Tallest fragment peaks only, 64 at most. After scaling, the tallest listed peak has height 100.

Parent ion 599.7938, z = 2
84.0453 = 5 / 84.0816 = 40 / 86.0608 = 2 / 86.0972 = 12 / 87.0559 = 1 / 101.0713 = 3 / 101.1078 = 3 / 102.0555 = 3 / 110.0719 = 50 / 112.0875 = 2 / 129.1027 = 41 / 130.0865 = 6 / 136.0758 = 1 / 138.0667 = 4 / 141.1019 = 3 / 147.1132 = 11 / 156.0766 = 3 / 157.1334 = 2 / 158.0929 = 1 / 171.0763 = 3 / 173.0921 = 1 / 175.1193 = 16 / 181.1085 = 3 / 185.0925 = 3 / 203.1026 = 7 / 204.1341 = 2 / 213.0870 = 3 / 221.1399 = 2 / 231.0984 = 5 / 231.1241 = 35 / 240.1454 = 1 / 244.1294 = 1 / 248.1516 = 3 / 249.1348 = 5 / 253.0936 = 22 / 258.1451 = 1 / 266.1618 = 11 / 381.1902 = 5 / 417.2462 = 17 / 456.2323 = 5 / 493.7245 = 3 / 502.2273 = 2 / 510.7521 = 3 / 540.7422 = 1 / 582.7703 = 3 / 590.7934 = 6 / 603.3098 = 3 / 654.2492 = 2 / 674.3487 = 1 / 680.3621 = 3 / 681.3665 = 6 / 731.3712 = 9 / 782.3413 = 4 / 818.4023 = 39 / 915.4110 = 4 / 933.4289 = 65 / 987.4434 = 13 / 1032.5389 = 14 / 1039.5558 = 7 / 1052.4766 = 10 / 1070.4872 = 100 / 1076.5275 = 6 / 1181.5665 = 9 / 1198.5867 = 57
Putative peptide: KHDSGAADLER
How sure: confident
Modified residues: none
Chemical formula: C48H79N17O19
Theoretical neutral mass: 1197.5738 Da
Precursor error: -0.6 ppm
Intensity explained: 69%
Bonds covered: 8 of 10
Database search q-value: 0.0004
From protein: Huntingtin-interacting protein K (Hypk, Q9CR41)
Location: 27-37
Protein's organism: Mus musculus
Residues the ladder does not order: A7-D8, L9-E10
Assigned peaks: imm. E-H2O at 84.05, imm. K-NH3 at 84.08, imm. L/I at 86.10, a1 at 101.11, imm. E at 102.06, imm. H at 110.07, imm. R-NH3 at 112.09, y1-NH3 at 158.09, y1 at 175.12, b2-H2O at 248.15, b2-NH3 at 249.13, int HD at 253.09, b2 at 266.16, b3 at 381.19, y3 at 417.25, precursor-H2O²⁺ at 590.79, y5 at 603.31, y6 at 674.35, y7 at 731.37, b8 at 782.34, y8 at 818.40, y9-H2O at 915.41, y9 at 933.43, y10-H2O at 1052.48, y10 at 1070.49, precursor at 1198.59

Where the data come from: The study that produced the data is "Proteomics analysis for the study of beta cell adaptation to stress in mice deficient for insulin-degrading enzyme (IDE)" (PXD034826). Source organism: Mus musculus. Sample details: strain: NOD; material: pancreatic islets. Proteolytic enzyme: trypsin. These spectra were measured on timsTOF. Processing: isotope clusters collapsed and converted to charge 1; other peaks left as measured.